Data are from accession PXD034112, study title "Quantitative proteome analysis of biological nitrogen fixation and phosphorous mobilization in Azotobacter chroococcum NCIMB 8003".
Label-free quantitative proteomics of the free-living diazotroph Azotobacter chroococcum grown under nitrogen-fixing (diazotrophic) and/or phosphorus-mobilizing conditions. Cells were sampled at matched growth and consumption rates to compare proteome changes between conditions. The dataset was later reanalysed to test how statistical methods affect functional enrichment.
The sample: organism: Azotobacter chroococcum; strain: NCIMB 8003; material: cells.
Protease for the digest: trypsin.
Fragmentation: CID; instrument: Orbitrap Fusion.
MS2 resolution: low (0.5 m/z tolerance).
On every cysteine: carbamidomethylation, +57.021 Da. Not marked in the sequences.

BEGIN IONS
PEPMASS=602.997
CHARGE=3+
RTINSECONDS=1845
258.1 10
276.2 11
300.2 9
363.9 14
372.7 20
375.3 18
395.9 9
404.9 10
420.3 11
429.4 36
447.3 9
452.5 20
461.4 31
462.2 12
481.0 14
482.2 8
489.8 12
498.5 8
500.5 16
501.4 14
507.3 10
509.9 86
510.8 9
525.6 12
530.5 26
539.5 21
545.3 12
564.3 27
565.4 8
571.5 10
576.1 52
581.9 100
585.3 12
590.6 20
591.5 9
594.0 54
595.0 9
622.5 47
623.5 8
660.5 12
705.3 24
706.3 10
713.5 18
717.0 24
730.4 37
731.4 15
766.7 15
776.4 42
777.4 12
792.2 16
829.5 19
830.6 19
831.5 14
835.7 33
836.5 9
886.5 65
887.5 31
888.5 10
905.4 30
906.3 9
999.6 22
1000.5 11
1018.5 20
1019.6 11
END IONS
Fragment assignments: y2-H2O (258.1), y2 (276.2), y3 (375.3), b7++ (404.9), b8++ (461.4), b9++ (489.8), y10++ (500.5), b10++ (539.5), y5 (545.3), b5 (564.3), b5 iso1 (565.4), y6-NH3 (585.3), y12++ (622.5), b13++ (660.5), b14++ (717.0), y7 (730.4), y7 iso1 (731.4), b15++ (766.7), y15++ (792.2), y8 (829.5), y16++ (835.7), y9 (886.5), y9 iso1 (887.5), y10 (999.6), y10 iso1 (1000.5)
What it could be:
1. HSKPNPM[+15.9949]LGVQGGIVEK | secure
Modified residues: oxidation on M7 | Formula: C78H131N23O24S | Calculated mass: 1805.9458 Da | Residues whose order the peaks leave open: K3-N5, P6-M7, Q11-G12, E16-K17